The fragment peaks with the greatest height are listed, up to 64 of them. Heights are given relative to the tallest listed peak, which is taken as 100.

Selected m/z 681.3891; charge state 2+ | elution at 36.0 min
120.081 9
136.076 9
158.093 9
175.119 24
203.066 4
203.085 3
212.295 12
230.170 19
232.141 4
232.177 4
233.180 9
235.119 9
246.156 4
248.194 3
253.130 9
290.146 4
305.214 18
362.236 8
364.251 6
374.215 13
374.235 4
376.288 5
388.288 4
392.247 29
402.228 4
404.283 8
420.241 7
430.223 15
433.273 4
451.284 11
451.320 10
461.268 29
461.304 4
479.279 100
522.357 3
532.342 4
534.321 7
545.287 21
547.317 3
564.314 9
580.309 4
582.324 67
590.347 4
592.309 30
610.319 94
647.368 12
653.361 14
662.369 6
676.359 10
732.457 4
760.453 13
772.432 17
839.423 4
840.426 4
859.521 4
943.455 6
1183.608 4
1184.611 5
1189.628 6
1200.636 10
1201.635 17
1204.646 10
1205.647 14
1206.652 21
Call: [TMTpro]-GVEGLVEQAR
Conf.: 90%
Other candidates: none close
Modifications: a TMTpro tag on the N-terminus | Precursor mass error: +0.1 ppm | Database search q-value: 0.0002 | Order taken from the database: none
Peak assignments: y1-NH3 (158.093) | y1 (175.119) | y2 (246.156) | whole tag (305.214) | b1 (362.236) | y3 (374.215) | b2 (461.304) | b3 (590.347) | b4 (647.368) | a5 (732.457) | b5 (760.453) | y7 (772.432) | b6 (859.521)

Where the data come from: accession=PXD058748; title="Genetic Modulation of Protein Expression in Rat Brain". The sample under study is from Rattus norvegicus. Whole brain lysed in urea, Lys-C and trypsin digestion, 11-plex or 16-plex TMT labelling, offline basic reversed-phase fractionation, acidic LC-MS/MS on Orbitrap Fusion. Conditions of this sample: material: whole brain. The enzyme used for digestion was trypsin. Peptides were fragmented with HCD and the spectra were recorded on Orbitrap Fusion.